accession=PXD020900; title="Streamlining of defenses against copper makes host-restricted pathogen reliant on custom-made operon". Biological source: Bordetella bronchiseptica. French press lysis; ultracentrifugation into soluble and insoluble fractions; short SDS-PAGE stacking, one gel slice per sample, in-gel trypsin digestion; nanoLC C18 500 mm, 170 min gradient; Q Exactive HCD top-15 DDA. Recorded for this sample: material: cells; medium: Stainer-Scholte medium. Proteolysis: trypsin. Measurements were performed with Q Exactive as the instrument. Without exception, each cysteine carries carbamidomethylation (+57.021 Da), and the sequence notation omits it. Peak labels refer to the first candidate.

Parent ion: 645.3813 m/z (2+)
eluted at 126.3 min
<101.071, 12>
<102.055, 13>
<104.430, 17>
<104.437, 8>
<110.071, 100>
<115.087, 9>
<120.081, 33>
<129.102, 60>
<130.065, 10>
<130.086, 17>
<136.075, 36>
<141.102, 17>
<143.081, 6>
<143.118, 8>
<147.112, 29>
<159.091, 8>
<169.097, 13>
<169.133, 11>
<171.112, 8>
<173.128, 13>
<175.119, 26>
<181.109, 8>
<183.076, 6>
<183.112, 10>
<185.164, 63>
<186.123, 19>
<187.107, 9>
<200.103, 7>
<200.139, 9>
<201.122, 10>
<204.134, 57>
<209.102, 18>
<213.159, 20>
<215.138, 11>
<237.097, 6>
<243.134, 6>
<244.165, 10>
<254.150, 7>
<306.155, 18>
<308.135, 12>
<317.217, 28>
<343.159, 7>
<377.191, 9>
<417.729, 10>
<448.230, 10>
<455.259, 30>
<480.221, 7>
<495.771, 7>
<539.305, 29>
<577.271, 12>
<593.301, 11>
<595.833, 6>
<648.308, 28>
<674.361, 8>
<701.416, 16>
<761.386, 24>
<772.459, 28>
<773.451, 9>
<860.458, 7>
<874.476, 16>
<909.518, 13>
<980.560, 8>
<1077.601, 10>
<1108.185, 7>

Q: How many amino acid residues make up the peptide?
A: 13 residues.

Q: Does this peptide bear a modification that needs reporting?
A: None to report.

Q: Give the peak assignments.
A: 147.112: y1; 204.134: y2; 317.217: y3; 701.416: y7; 772.459: y8; 909.518: y9; 455.259: y9^2; 1077.601: y11; 539.305: y11^2; 213.159: b2; 860.458: b9; 129.102: y1-H2O; 130.086: y1-NH3; 186.123: y2-H2O; 187.107: y2-NH3; 185.164: a2; 115.087: internal AA-CO; 141.102: internal PA-CO; 143.081: internal AA; 143.118: internal LG-CO; 169.097: internal PA; 171.112: internal LG; 181.109: internal AH-CO; 209.102: internal AH; 306.155: internal PAH; 343.159: internal AAEA; 377.191: internal PAHA; 448.230: internal PAHAA; 577.271: internal PAHAAE; 102.055: imm E; 110.071: imm H

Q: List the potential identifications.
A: VLPAHAAEALLGK (very strong, 99%)

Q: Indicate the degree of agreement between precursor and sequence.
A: The calculated m/z is 645.3824, so the error is -1.8 ppm.

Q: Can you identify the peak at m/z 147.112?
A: m/z 147.112 corresponds to y1, i.e. the last residue (K), charge 1+.

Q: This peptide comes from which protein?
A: tRNA uridine 5-carboxymethylaminomethyl modification enzyme MnmG (mnmG, Q7WRF1), residues 490 to 502.